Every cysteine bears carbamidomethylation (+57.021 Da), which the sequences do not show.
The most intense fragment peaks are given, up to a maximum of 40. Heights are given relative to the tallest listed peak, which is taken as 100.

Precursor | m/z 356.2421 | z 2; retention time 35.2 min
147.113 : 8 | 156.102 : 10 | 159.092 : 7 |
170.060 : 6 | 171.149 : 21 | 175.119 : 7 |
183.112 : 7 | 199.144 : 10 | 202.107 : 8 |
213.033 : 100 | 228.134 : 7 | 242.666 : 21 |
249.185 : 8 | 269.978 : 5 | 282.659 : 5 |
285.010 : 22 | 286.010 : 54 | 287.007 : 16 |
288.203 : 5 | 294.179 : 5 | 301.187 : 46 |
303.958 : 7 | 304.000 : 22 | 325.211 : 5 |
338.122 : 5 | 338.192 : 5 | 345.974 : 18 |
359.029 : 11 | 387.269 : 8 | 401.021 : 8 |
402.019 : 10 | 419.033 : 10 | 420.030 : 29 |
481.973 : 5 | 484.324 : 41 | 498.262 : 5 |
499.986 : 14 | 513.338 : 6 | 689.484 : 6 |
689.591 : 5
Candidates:
  VVVIPGK (confidence 0.75)
Identified fragments: 147.113 (y1+), 301.187 (y3+), 513.338 (y5+), 199.144 (b2+), 171.149 (a2+)

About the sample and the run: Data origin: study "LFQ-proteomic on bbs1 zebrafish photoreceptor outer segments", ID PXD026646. The sample was prepared from Danio rerio. Conditions of this sample: material: photoreceptor outer segments (retina); genotype: bbs1 knockout; time: adult, 5 months; extract: sucrose gradient enriched outer segments. Proteolytic enzyme: trypsin. Peptides were fragmented with HCD and the spectra were recorded on Q Exactive HF.